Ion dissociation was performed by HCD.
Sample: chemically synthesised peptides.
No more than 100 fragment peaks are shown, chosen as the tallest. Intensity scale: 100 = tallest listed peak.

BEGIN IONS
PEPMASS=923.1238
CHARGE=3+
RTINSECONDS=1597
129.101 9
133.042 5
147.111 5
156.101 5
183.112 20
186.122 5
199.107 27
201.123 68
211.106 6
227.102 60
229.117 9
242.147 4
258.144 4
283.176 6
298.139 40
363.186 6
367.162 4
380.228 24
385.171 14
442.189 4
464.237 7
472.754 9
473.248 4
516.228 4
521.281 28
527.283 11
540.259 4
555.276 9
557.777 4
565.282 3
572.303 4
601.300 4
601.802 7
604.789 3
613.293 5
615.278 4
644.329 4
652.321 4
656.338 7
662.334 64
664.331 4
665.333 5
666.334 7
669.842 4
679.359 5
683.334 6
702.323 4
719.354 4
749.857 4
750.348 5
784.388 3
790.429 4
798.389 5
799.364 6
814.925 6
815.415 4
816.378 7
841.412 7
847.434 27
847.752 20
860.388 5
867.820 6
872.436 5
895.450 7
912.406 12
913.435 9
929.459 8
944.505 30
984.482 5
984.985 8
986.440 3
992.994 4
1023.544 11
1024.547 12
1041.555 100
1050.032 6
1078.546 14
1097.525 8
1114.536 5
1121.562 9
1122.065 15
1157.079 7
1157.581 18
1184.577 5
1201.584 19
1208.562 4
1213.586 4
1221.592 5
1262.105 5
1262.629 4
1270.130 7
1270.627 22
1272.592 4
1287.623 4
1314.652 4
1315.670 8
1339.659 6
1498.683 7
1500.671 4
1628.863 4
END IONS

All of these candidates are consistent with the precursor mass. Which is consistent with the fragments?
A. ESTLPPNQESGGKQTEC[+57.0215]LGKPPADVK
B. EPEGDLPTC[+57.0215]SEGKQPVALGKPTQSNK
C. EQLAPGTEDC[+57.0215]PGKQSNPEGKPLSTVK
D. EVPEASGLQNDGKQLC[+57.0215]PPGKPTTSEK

D, that is, EVPEASGLQNDGKQLC[+57.0215]PPGKPTTSEK.

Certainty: confident, 99%
Assignments: 147.111 -> y1, 363.186 -> y3, 464.237 -> y4, 565.282 -> y5, 662.334 -> y6, 790.429 -> y7, 944.505 -> y9, 472.754 -> y9^2, 1041.555 -> y10, 521.281 -> y10^2, 1201.584 -> y11, 601.300 -> y11^2, 1314.652 -> y12, 992.994 -> y18^2, 1121.562 -> y21^2, 1157.079 -> y22^2, 1221.592 -> y23^2, 1270.130 -> y24^2, 229.117 -> b2, 613.293 -> b6, 129.101 -> y1-H2O, 258.144 -> y2-H2O, 644.329 -> y6-H2O, 1023.544 -> y10-H2O, 1024.547 -> y10-NH3, 1184.577 -> y11-NH3, 984.482 -> y18-NH3^2, 211.106 -> b2-H2O, 201.123 -> a2, 186.122 -> internal GK, 199.107 -> internal PT, 227.102 -> internal PE, 283.176 -> internal PGK, 298.139 -> internal PEA, 380.228 -> internal PPGK, 385.171 -> internal PEAS, 442.189 -> internal PEASG, 516.228 -> internal PTTSE, 555.276 -> internal PEASGL, 133.042 -> immonium C(cam), 984.985 -> y18-NH3^2+i, 1122.065 -> y21^2+i, 1157.581 -> y22^2+i